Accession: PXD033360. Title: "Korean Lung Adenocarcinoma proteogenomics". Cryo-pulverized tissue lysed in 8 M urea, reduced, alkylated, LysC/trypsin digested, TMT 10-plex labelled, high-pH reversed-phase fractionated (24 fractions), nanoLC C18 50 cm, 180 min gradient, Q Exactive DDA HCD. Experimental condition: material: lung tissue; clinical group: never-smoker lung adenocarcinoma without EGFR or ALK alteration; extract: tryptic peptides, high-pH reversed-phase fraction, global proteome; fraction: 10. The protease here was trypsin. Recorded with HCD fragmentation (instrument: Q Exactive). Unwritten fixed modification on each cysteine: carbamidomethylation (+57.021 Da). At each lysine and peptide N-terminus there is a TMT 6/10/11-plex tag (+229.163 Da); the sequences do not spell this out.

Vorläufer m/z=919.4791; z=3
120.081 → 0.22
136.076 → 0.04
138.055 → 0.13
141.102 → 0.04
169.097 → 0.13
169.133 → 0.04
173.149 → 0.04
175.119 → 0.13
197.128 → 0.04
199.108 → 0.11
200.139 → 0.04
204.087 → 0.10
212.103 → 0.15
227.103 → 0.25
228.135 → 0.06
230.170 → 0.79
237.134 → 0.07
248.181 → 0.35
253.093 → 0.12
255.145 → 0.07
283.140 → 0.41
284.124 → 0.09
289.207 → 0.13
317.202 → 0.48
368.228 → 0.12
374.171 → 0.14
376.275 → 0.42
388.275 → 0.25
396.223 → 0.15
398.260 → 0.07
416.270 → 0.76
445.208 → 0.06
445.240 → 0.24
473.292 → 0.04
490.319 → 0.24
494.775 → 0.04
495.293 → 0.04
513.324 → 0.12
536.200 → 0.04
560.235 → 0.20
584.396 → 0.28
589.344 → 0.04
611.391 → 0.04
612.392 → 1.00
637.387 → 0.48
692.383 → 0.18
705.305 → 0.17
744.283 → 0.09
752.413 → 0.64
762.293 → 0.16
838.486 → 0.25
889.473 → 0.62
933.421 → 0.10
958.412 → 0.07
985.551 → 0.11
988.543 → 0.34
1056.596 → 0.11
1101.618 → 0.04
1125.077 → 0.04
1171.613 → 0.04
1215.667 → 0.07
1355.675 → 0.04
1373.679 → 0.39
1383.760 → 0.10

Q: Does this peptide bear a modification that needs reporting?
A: No, none to report.

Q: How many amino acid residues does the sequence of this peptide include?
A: Residue count: 21.

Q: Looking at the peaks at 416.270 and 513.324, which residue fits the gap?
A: Taking the difference yields 97.054, in agreement with proline (P), residue mass 97.053.

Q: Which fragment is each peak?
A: {"y1 +K": 376.275, "y2 +N": 490.319, "y3 +F": 637.387, "y4 +D": 752.413, "y5 +H": 889.473, "y5++": 445.240, "y6 +V": 988.543, "y6++": 494.775, "y7 +I": 1101.618, "y8 +N": 1215.667, "y10 +PA": 1383.760, "y10++": 692.383, "b1 +S": 317.202, "b2 +V": 416.270, "b3 +P": 513.324, "b4 +V": 612.392, "b6 +PE": 838.486, "b7 +F": 985.551, "b8 +A": 1056.596, "b9 +D": 1171.613, "b11 +SD": 1373.679, "y2-NH3": 473.292, "b2-H2O": 398.260, "b11-H2O": 1355.675, "a1": 289.207, "a2": 388.275, "a4": 584.396, "internal PA-CO": 141.102, "internal PA": 169.097, "internal VP-CO": 169.133, "internal VP": 197.128, "internal PE-CO": 199.108, "internal NI-CO": 200.139, "internal PE": 227.103, "internal NI": 228.135, "internal VH": 237.134, "internal HD": 253.093, "internal PAN": 283.140, "internal DPA": 284.124, "internal PEF": 374.171, "internal PANI": 396.223, "internal PEFA": 445.208, "internal PANIV": 495.293, "internal PEFAD": 560.235, "F immonium": 120.081, "whole tag": 230.170}

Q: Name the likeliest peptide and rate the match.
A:
#1 SVPVPEFADSDPANIVHDFNK: 99%

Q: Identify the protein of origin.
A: Integral membrane protein 2B (ITM2B, Q9Y287), residues 131 to 151.

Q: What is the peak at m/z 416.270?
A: The signal at m/z 416.270 corresponds to b2, namely the first 2 residues (SV), charge 1+.

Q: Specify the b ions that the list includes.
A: b1, b2, b3, b4, b6, b7, b8, b9 and b11.